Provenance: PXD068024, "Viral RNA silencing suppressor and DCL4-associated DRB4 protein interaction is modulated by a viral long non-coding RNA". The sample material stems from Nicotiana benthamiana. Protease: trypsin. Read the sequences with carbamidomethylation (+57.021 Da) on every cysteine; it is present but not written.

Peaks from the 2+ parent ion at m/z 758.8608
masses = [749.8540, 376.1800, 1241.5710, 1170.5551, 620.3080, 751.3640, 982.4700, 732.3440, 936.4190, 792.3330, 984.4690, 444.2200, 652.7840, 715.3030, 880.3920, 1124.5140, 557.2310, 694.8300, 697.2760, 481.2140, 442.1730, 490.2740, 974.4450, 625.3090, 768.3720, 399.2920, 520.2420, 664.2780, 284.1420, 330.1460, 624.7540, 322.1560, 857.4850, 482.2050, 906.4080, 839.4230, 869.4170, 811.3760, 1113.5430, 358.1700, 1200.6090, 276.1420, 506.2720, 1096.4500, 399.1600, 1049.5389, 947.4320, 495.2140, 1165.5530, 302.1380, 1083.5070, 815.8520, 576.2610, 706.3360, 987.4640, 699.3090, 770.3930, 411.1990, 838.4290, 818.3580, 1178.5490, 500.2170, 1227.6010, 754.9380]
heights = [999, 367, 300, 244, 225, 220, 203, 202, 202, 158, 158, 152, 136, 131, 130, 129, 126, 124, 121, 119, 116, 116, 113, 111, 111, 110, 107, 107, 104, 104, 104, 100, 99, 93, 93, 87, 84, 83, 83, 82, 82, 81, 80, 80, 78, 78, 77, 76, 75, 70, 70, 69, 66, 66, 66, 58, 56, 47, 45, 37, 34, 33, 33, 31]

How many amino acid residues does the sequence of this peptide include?
A total of 15 residues.

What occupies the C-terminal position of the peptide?
Lysine, K.

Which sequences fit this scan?
QFASTGSAFMIGDGK (secure, 99%)

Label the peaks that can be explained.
{"y4": 376.1800, "y6": 620.3080, "y8": 838.4290, "y10": 982.4700, "y11": 1083.5070, "y12": 1170.5551, "y13": 1241.5710, "y14++": 694.8300, "y3-NH3": 302.1380, "y4-H2O": 358.1700, "y8-NH3++": 411.1990, "b3-NH3": 330.1460, "b8-H2O": 732.3440, "b9-NH3": 880.3920, "b11-NH3": 1124.5140, "parent-H2O++": 749.8540}